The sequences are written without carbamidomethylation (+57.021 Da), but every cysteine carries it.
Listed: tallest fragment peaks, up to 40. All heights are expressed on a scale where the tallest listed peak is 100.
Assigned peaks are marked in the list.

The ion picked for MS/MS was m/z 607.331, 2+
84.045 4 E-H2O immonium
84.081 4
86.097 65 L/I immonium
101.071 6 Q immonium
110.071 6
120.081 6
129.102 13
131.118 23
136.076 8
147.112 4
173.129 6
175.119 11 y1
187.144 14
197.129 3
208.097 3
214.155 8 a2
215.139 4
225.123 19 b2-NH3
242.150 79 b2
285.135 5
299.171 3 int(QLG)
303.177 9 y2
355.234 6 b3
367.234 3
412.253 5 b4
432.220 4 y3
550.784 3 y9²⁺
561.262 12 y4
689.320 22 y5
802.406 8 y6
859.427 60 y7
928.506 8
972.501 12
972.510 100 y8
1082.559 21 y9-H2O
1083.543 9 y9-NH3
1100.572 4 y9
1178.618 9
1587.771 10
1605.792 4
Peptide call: IQLGLQEEQR
Assignment confidence: 0.99
Mods: none
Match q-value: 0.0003

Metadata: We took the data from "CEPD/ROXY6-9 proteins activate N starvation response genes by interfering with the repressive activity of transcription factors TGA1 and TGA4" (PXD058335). Taxon: Arabidopsis thaliana. The sample: strain: Col-0; material: root; treatment: biotin 150 µM, 1 h; extract: streptavidin pull-down of biotinylated proteins. Digestion enzyme: trypsin. Instrument used: Q Exactive HF. Note that fragments of known charge are reported as if singly charged.